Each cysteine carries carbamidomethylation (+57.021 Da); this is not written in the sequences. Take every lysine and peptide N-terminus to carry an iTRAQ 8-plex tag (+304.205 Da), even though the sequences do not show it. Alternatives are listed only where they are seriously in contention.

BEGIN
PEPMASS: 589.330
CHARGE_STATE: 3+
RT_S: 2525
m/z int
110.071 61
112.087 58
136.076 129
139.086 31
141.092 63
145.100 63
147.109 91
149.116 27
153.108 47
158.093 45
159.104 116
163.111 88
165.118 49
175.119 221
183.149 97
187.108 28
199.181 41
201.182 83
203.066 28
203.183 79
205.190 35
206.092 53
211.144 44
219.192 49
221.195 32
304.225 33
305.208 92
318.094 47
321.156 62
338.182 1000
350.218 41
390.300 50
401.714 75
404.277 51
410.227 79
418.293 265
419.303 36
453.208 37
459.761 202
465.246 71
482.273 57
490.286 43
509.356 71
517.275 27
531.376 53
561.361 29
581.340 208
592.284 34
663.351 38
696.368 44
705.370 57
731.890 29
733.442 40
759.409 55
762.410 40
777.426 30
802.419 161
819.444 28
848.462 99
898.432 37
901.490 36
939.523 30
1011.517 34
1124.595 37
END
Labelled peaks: [(338.182, "y2+"), (418.293, "b1+"), (175.119, "y1+"), (459.761, "y7++"), (802.419, "y6-NH3+"), (136.076, "imm. Y"), (848.462, "b5+"), (183.149, "internal PI-CO"), (410.227, "y6++"), (401.714, "y6-NH3++"), (321.156, "y2-NH3+"), (112.087, "imm. R-NH3"), (705.370, "y5-NH3+"), (482.273, "internal PIRD"), (531.376, "b2+"), (390.300, "a1+"), (318.094, "internal SDD"), (158.093, "y1-NH3+"), (211.144, "internal PI"), (733.442, "b4+"), (453.208, "y3+"), (901.490, "y7-NH3+"), (592.284, "y4-NH3+"), (203.066, "internal SD"), (819.444, "y6+"), (517.275, "y8++")]
Shortlist: {"ILSDDVPIRDYR": "secure"}
PTMs: only the fixed ones
Theoretical neutral mass: 1764.9677 Da
Share of listed intensity explained: 59%
Backbone bonds with an ion: 8 of 11
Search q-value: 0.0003
Source protein: UV excision repair protein RAD23 (RAD23A, A0A8C2SJA7)
Location: 54-65
Taxon: Capra hircus
Precursor neutral mass: 1764.968 Da

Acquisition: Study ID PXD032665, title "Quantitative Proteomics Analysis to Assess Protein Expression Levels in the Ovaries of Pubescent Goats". Species sampled: Capra hircus. Digested with trypsin. The measurements were made on Q Exactive HF.